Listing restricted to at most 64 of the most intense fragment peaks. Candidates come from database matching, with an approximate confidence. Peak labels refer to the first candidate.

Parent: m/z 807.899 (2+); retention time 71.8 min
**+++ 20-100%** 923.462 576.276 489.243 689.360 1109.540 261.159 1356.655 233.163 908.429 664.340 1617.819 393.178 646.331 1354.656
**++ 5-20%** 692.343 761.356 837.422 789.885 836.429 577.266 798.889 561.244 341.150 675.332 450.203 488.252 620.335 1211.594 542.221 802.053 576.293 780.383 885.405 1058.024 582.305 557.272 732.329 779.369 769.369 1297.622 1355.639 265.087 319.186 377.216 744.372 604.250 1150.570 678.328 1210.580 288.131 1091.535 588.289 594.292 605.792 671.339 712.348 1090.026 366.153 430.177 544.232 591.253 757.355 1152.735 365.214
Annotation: [(233.163, "a2"), (261.159, "b2"), (488.252, "b5-H2O"), (489.243, "y4"), (576.276, "y5"), (605.792, "y10^2"), (689.360, "y6"), (692.343, "b6"), (779.369, "b7"), (836.429, "y7"), (908.429, "b8-H2O"), (923.462, "y8"), (1091.535, "y9-H2O"), (1109.540, "y9"), (1210.580, "y10"), (1211.594, "y10 M+1"), (1297.622, "y11"), (1354.656, "b12")]
Candidate peptides:
#1 FIGSTWSFISNNNK [confident, 99%]
Monoisotopic mass: 1613.7838 Da
Intensity explained: 51%
Taxon: Flavobacterium johnsoniae
Observed mass: 1613.783 Da
Termini: one end was not made by the enzyme

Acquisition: The origin of the sample is Flavobacterium johnsoniae. The proteins underwent trypsin digestion. Measured on timsTOF Pro.